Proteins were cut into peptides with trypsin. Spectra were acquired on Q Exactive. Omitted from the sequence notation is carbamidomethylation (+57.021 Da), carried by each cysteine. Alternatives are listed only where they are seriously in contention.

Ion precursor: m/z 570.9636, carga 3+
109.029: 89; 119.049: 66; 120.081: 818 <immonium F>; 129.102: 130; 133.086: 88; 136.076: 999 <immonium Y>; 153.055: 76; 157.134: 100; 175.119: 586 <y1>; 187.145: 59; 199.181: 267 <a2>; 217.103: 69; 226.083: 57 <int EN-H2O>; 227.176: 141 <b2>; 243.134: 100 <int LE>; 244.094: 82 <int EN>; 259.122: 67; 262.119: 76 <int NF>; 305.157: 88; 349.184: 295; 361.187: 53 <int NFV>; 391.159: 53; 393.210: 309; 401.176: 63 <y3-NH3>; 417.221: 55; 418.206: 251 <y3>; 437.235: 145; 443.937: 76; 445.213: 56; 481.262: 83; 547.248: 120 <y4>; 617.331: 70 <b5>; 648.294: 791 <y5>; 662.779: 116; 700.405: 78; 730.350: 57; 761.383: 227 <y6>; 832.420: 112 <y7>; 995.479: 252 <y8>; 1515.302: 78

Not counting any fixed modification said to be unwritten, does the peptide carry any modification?
No modifications to list.

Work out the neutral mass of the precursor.
1709.869 Da, where the mass equals 3 times (m/z − 1.00728).

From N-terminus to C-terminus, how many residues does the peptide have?
Length: 14 residues.

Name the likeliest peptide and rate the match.
#1 LLENFVYALTEQDR (almost certain)

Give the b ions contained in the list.
b2 and b5.

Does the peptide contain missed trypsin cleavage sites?
Count: 0.